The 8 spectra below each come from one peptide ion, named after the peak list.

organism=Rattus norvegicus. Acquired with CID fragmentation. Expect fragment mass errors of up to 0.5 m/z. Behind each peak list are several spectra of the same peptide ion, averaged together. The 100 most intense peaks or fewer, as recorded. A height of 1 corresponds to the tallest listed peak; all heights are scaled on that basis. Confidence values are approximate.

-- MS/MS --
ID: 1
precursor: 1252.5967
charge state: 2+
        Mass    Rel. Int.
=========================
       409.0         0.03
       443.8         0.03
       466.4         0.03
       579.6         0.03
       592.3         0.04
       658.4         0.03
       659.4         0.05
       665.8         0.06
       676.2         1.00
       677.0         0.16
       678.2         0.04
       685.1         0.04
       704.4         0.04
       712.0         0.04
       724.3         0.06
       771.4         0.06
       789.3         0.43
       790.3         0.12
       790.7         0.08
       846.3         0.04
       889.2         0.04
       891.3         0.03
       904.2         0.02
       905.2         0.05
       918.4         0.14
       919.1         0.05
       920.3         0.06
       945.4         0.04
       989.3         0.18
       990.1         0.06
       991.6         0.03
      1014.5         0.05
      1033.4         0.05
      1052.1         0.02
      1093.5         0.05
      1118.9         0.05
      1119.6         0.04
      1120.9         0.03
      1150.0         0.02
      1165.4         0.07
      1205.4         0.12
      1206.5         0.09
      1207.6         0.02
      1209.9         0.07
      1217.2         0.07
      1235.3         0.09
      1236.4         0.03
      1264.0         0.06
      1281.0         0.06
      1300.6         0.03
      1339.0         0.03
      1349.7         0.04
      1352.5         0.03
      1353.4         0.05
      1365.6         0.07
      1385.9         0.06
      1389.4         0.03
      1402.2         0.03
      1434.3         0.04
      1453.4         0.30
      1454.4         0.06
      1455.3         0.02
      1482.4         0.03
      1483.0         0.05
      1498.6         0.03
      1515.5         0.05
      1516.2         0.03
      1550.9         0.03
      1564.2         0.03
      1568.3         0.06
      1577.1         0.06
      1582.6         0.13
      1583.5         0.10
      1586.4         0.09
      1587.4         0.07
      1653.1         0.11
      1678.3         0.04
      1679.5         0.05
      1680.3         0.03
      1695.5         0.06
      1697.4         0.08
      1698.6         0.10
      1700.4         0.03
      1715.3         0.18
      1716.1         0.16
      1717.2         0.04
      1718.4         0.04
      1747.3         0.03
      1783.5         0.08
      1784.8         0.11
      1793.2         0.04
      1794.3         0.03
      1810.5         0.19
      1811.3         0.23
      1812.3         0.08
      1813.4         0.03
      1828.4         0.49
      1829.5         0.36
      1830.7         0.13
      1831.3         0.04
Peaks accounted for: y3 = 409.0; y6 = 676.2; y7 = 789.3; y7 M+1 = 790.3; b9-H2O = 904.2; y8 = 918.4; y9 = 989.3; b10-H2O = 1033.4; y11 = 1205.4; y11 M+1 = 1206.5; y12 = 1352.5; y13 = 1453.4; y13 M+1 = 1454.4; b14 = 1515.5; y14 = 1582.6; y14 M+1 = 1583.5; b15 = 1586.4; b15 M+1 = 1587.4; y15 = 1695.5; b16 = 1715.3; b17-H2O = 1810.5; b17-H2O M+1 = 1811.3; b17 = 1828.4; b17 M+1 = 1829.5
Proposed peptides:
* LSYASAESLETM(ox)SEAELPLGFSR (confident)
Protein match: SRC kinase signaling inhibitor 1 (Srcin1, Q9QXY2)

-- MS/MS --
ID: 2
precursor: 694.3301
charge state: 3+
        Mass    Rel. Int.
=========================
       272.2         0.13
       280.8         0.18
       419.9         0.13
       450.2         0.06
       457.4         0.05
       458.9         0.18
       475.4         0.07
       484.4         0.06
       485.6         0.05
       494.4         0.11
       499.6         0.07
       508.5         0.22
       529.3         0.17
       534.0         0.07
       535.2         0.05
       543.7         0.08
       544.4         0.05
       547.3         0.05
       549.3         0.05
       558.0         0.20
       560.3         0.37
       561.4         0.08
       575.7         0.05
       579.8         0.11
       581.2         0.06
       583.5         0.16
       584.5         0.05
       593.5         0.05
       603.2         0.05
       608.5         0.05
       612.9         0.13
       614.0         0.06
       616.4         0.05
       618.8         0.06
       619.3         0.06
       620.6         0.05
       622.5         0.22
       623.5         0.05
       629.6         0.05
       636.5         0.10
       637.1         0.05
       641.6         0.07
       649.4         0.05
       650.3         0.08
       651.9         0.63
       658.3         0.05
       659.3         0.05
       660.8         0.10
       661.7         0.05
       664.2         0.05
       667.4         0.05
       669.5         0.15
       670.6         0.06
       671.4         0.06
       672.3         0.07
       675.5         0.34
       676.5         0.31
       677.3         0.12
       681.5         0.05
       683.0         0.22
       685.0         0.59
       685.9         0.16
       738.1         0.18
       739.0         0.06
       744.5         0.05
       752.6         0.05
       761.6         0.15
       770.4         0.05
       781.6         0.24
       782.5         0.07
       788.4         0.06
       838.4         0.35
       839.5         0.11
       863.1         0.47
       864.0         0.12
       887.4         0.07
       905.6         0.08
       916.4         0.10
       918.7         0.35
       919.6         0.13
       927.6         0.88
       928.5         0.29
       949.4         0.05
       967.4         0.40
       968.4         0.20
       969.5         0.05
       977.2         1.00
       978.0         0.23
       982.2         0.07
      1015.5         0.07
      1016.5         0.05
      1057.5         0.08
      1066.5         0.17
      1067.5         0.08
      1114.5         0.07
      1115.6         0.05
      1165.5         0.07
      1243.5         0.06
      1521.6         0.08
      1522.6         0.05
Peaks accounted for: y2 = 272.2; y4^2+ = 280.8; y6^2+ = 419.9; b8^2+ = 458.9; b9^2+ = 508.5; y8^2+ = 534.0; b10^2+ = 558.0; y4 = 560.3; y4 M+1 = 561.4; y9^2+ = 583.5; b11^2+ = 622.5; b16^3+ = 636.5; y16^3+ = 651.9; y5-NH3 = 658.3; y11-NH3^2+ or y11-H2O^2+ = 660.8; y11^2+ = 669.5; y5 = 675.5; y12^2+ = 738.1; b6 = 744.5; b13^2+ = 761.6; y13^2+ = 781.6; y6 = 838.4; y6 M+1 = 839.5; y14^2+ = 863.1; b15^2+ = 905.6; b8 = 916.4; y15^2+ = 927.6; y7-H2O = 949.4; y7 = 967.4; y7 M+1 = 968.4; y16^2+ = 977.2; b9 = 1015.5; b9 M+1 = 1016.5; y8 = 1066.5; y8 M+1 = 1067.5; b10 = 1114.5; b10 M+1 = 1115.6; y9 = 1165.5; b11 = 1243.5; b13 = 1521.6; b13 M+1 = 1522.6
Proposed peptides:
* KVEYSHGDVVEYDC(cam)KPR (confident)

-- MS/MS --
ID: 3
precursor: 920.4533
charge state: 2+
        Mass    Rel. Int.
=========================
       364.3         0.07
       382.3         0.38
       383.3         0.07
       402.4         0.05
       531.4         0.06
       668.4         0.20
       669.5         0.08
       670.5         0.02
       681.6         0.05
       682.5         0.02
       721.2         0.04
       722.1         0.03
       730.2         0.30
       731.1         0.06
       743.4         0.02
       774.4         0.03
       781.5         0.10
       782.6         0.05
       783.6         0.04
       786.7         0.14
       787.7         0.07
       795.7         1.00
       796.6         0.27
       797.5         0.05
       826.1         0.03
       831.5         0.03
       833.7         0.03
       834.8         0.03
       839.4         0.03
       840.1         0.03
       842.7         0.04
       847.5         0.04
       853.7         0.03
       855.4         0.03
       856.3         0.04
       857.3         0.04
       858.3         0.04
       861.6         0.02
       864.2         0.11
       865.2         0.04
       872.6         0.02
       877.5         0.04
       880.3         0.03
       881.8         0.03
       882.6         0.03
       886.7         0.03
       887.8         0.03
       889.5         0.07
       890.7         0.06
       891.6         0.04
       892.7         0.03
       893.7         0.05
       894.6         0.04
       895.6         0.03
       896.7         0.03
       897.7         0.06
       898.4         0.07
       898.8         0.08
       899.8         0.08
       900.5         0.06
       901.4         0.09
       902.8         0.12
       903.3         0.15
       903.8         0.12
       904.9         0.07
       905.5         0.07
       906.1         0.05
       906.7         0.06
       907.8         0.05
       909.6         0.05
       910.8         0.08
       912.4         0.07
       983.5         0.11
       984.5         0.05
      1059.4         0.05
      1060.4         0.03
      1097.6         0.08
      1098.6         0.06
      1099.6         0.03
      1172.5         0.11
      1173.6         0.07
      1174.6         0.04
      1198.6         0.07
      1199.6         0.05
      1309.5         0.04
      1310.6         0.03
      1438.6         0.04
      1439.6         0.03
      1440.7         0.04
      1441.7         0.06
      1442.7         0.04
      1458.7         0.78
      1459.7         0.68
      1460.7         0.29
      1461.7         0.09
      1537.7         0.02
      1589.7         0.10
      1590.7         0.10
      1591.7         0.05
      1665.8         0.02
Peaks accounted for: b3 = 382.3; b3 M+1 = 383.3; y3 = 402.4; y4 = 531.4; y5 = 668.4; y5 M+1 = 669.5; y12^2+ = 730.2; b6 = 743.4; y6 = 781.5; y6 M+1 = 782.6; y13^2+ = 795.7; b7-H2O = 839.4; y14^2+ = 864.2; a8 = 900.5; y7 = 912.4; y8 = 983.5; y8 M+1 = 984.5; b9 = 1059.4; b9 M+1 = 1060.4; y9 = 1097.6; y9 M+1 = 1098.6; b10 = 1172.5; b10 M+1 = 1173.6; y10 = 1198.6; y10 M+1 = 1199.6; b12 = 1438.6; b12 M+1 = 1439.6; y12-H2O = 1440.7; y12-NH3 = 1441.7; y12-NH3 M+1 = 1442.7; y12 = 1458.7; y12 M+1 = 1459.7; b13 = 1537.7; y13 = 1589.7; y13 M+1 = 1590.7; b14 = 1665.8
Proposed peptides:
* IHMPYTNAMIHEVQR (confident)
Protein match: Cytochrome P450 2C12, female-specific (Cyp2c12, P11510)

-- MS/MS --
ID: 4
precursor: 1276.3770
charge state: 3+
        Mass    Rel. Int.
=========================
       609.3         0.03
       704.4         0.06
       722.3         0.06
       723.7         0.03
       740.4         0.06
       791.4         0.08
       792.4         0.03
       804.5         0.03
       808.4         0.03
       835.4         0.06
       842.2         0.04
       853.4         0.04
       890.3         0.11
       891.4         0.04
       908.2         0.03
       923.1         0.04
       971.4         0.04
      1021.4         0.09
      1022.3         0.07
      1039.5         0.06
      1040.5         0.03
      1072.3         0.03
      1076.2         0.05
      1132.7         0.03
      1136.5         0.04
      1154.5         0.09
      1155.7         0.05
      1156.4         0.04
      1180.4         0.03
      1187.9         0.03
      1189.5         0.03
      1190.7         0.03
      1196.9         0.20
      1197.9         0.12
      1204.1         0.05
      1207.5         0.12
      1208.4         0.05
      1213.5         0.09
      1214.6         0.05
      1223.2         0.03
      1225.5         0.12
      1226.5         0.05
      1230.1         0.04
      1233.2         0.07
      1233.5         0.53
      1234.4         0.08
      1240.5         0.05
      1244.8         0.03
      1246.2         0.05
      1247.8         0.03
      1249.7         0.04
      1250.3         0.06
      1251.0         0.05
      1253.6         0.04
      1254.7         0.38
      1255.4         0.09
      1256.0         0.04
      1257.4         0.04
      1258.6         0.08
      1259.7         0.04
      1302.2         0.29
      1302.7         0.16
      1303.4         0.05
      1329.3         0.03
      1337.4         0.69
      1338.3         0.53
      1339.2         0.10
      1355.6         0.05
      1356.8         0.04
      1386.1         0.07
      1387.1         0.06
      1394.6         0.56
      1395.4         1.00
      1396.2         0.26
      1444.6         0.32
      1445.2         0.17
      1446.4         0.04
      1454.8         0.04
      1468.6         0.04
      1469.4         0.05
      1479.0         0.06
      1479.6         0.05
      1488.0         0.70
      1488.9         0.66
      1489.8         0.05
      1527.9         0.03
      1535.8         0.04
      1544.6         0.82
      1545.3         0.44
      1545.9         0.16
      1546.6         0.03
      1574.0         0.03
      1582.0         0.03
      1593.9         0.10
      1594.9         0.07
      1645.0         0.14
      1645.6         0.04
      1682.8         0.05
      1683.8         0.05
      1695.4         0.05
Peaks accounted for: b7 = 740.4; b8 = 853.4; y8 = 971.4; b10-H2O = 1021.4; b10-H2O M+1 = 1022.3; b10 = 1039.5; b10 M+1 = 1040.5; b11 = 1154.5; b11 M+1 = 1155.7; y23^2+ = 1196.9; b12-H2O = 1207.5; b12-H2O M+1 = 1208.4; y11 = 1213.5; y11 M+1 = 1214.6; b12 = 1225.5; b12 M+1 = 1226.5; y25^2+ = 1302.2; y26^2+ = 1337.4; y27^2+ = 1394.6; y28^2+ = 1444.6; y14 = 1454.8; y29^2+ = 1488.0; y30^2+ = 1544.6; y31^2+ = 1593.9; y16 = 1682.8; y16 M+1 = 1683.8
Proposed peptides:
* LPDLTTVISVDAPLPGTLLLDEVVAAGGKEQNLAQLR (fairly confident)
Protein match: Medium-chain acyl-CoA ligase ACSF2, mitochondrial (Acsf2, Q499N5)

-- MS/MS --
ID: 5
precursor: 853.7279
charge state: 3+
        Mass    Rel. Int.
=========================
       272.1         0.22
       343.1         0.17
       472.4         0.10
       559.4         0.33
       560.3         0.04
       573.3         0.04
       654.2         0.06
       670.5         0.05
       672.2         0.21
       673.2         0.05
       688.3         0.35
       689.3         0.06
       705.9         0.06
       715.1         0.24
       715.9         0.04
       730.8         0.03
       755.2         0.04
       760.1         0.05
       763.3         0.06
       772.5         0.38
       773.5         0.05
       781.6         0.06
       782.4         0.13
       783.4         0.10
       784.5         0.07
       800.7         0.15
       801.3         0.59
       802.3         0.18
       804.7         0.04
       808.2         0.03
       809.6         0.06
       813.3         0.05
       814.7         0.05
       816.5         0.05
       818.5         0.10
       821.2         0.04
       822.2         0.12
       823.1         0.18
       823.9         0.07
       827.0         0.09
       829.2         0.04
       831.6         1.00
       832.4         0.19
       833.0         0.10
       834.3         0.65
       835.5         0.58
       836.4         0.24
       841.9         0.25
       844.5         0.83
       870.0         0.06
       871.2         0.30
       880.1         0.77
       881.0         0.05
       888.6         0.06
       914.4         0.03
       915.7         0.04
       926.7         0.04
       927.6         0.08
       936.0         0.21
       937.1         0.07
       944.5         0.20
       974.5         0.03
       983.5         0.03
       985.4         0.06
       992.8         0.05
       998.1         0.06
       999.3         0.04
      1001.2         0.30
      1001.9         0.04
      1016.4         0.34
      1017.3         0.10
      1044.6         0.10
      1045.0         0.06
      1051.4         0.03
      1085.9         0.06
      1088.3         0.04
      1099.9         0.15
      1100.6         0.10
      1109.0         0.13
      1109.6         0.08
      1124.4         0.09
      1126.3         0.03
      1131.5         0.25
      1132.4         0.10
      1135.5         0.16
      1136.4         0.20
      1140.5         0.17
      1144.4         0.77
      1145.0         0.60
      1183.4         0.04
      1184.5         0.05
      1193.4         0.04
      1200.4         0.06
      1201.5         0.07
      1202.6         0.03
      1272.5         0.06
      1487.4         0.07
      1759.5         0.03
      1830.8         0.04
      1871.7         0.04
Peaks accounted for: y2 = 272.1; y3 = 343.1; y4 = 472.4; y5 = 559.4; y5 M+1 = 560.3; b6 = 573.3; b7-H2O = 654.2; b7 or b13^2+ = 672.2; y6 = 688.3; y6 M+1 = 689.3; y13-H2O^2+ = 705.9; y13^2+ = 715.1; y14-H2O^2+ = 763.3; y14^2+ = 772.5; b8 or y7 = 801.3; b16^2+ = 823.1; y16^2+ or b17^2+ = 880.1; y8 = 914.4; b18-H2O^2+ = 927.6; y17^2+ = 944.5; b19^2+ = 1001.2; b10 = 1016.4; b10 M+1 = 1017.3; b20^2+ = 1044.6; y19^2+ = 1051.4; b21-H2O^2+ = 1099.9; b21^2+ = 1109.0; b11 = 1131.5; b11 M+1 = 1132.4; b22-H2O^2+ = 1135.5; b22^2+ = 1144.4; b18 = 1871.7
Proposed peptides:
* LGSEADVESQDPDSTNLLESEAPR (confident)

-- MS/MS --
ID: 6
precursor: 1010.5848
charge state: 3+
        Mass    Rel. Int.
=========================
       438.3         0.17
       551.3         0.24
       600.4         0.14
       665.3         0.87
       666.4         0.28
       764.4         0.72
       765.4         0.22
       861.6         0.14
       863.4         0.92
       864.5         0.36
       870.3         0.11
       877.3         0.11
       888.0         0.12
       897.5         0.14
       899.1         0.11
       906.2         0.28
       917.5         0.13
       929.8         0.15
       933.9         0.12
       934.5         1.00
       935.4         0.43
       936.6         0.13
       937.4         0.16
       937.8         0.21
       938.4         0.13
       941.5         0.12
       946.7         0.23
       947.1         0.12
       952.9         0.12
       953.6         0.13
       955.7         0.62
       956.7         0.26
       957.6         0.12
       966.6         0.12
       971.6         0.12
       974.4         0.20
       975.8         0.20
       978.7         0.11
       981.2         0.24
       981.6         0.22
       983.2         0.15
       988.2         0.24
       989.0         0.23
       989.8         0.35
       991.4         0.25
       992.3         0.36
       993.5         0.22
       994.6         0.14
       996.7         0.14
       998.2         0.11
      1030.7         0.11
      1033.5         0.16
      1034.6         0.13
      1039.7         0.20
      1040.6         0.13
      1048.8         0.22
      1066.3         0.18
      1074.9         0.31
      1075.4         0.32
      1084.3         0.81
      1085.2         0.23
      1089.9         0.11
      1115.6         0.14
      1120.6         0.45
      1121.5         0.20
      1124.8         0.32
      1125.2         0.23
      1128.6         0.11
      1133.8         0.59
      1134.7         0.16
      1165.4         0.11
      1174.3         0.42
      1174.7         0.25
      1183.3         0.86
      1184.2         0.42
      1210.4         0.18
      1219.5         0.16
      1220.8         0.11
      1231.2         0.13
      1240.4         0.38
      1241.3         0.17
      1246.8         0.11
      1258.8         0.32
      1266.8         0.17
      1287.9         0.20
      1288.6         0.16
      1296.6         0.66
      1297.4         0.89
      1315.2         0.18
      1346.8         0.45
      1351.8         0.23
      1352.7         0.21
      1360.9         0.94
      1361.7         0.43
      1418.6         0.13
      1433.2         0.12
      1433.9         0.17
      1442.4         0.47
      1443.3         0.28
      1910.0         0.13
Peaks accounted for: y3 = 438.3; y4 = 551.3; y5 = 665.3; y6 = 764.4; y6 M+1 = 765.4; b17-H2O^2+ = 861.6; y7 = 863.4; y7 M+1 = 864.5; b18^2+ = 906.2; y8-NH3 or y17^2+ = 917.5; y8 = 934.5; y8 M+1 = 935.4; b19-H2O^2+ = 946.7; b19^2+ = 955.7; y9 = 1033.5; y9 M+1 = 1034.6; b21-H2O^2+ = 1039.7; b21^2+ = 1048.8; b22^2+ = 1084.3; y10 = 1120.6; y10 M+1 = 1121.5; b23-H2O^2+ = 1124.8; b23^2+ = 1133.8; b24^2+ = 1183.3; b25-H2O^2+ = 1231.2; b25^2+ = 1240.4; b26-H2O^2+ = 1287.9; b26^2+ = 1296.6; b27-H2O^2+ = 1351.8; b27^2+ = 1360.9; b28^2+ = 1442.4; b19 = 1910.0
Proposed peptides:
* LLPAEAAPLAHILSTIQAVSVAVVNLQYK (confident)

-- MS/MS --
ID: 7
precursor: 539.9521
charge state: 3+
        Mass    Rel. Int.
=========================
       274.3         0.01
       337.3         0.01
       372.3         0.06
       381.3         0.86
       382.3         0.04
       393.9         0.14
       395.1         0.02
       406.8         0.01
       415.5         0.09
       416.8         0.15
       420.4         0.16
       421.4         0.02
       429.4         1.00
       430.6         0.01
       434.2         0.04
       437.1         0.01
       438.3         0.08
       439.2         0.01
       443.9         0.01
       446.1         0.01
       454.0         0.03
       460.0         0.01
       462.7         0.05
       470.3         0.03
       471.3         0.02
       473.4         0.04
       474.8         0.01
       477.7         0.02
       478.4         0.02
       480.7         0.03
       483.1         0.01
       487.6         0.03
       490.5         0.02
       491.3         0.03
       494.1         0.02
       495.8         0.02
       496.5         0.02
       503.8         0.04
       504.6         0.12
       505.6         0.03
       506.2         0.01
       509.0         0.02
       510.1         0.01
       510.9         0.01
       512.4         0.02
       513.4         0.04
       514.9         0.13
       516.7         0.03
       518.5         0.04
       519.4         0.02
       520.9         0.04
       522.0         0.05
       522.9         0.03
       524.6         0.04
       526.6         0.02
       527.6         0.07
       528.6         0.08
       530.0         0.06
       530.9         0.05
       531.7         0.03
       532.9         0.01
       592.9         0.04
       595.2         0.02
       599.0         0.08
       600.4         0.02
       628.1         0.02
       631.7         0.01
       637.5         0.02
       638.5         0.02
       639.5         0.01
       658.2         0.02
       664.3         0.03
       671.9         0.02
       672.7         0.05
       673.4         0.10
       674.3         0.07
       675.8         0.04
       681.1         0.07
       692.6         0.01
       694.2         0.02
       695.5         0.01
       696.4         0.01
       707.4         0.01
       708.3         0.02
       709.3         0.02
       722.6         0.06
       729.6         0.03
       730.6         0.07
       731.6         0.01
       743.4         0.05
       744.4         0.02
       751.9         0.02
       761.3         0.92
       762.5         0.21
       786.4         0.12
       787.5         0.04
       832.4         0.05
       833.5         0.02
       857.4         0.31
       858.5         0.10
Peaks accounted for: y6^2+ = 381.3; b7^2+ = 393.9; y7^2+ = 416.8; b8-H2O^2+ = 420.4; b8^2+ = 429.4; y3 = 434.2; b9^2+ = 477.7; y5 = 664.3; b6 = 673.4; y6 = 761.3; b7 = 786.4; b7 M+1 = 787.5; y7 = 832.4; y7 M+1 = 833.5; b8 = 857.4; b8 M+1 = 858.5
Proposed peptides:
* KQYPGVLAPETC(cam)VR (confident)
Protein match: Peroxisomal bifunctional enzyme (Ehhadh, P07896)

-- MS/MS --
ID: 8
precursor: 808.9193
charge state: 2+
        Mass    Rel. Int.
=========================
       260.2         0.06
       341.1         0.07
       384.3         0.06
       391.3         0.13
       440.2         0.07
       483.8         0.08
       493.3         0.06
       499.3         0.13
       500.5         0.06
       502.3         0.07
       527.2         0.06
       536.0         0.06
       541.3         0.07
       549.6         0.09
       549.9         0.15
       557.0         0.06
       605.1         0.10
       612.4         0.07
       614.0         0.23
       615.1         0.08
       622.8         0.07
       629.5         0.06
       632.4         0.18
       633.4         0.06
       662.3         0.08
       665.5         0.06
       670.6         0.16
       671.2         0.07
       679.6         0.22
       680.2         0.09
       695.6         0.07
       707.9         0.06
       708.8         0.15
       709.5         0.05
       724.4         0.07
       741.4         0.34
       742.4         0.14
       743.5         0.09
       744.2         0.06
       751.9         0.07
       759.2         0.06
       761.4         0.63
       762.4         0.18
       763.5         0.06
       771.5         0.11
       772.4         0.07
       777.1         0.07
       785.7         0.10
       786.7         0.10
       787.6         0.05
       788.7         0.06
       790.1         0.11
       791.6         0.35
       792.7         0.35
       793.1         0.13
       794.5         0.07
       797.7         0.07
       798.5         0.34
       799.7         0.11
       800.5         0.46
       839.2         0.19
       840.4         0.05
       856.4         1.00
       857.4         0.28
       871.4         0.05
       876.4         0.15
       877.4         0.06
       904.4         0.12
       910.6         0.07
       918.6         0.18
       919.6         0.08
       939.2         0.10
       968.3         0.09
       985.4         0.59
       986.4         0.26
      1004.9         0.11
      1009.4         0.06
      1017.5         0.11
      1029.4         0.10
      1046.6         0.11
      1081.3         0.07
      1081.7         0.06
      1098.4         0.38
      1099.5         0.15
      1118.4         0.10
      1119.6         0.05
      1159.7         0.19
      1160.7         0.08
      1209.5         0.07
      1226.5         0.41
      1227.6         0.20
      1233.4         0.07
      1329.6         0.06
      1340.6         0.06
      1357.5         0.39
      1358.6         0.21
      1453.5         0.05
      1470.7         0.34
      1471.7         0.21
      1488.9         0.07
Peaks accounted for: y2 = 260.2; b3 = 384.3; y3 = 391.3; b4 = 499.3; y4-NH3 = 502.3; b9^2+ = 549.9; b5 = 612.4; b10^2+ = 614.0; y5 = 632.4; y5 M+1 = 633.4; b6-NH3 = 724.4; b6 = 741.4; b6 M+1 = 742.4; y12^2+ = 751.9; y6 = 761.4; y6 M+1 = 762.4; b7 = 856.4; b7 M+1 = 857.4; y7 = 876.4; y7 M+1 = 877.4; b8 = 985.4; b8 M+1 = 986.4; b9 = 1098.4; b9 M+1 = 1099.5; b10-NH3 = 1209.5; b10 = 1226.5; b10 M+1 = 1227.6; a11 = 1329.6; b11-NH3 = 1340.6; b11 = 1357.5; b11 M+1 = 1358.6; b12 = 1470.7; b12 M+1 = 1471.7
Proposed peptides:
* NIRDLEDEIQMLK (confident)
Protein match: ERC protein 2 (Erc2, Q8K3M6)